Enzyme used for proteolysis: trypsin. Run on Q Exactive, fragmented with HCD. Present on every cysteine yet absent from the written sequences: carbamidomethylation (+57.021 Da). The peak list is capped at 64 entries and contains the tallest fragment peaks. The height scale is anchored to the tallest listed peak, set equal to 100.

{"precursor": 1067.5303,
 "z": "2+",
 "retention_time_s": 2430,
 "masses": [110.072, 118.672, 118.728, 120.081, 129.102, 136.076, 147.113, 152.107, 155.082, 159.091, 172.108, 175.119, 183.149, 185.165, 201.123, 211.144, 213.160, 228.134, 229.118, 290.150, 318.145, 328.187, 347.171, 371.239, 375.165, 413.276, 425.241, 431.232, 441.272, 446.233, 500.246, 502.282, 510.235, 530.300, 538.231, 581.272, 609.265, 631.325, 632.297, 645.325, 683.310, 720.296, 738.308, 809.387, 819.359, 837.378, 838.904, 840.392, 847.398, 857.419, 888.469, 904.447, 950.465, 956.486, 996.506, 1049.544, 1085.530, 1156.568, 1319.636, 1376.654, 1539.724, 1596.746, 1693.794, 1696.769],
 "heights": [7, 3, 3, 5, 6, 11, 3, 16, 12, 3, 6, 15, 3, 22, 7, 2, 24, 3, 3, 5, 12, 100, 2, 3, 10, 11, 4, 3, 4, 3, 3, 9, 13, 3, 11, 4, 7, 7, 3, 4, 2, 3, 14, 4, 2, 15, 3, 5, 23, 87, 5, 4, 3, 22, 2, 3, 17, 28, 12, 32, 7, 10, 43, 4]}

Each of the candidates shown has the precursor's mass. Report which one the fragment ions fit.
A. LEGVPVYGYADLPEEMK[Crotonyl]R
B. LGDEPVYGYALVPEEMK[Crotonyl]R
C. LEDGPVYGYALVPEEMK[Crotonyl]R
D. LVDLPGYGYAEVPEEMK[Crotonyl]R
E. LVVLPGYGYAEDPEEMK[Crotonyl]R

D
The b and y ion matches total 11 for A, 6 for B, 6 for C, 17 for D and 6 for E.

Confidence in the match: very high, 99%
Interpreted peaks: {"y1": 175.119, "y2": 371.239, "y3": 502.282, "y4": 631.325, "y6": 857.419, "y7": 956.486, "y8": 1085.530, "y9": 1156.568, "y10": 1319.636, "y11": 1376.654, "y12": 1539.724, "y13": 1596.746, "y14": 1693.794, "y14^2": 847.398, "b2": 213.160, "b3": 328.187, "b4": 441.272, "y6-NH3": 840.392, "a2": 185.165, "a4": 413.276, "PG internal": 155.082, "LP-CO internal": 183.149, "DL-CO internal": 201.123, "LP internal": 211.144, "DL internal": 229.118, "PGY internal": 318.145, "PGYG internal": 375.165, "VDLP internal": 425.241, "LPGY internal": 431.232, "PGYGY internal": 538.231, "PGYGYA internal": 609.265, "PEEMK[Crotonyl] internal": 683.310, "Imm-Y": 136.076}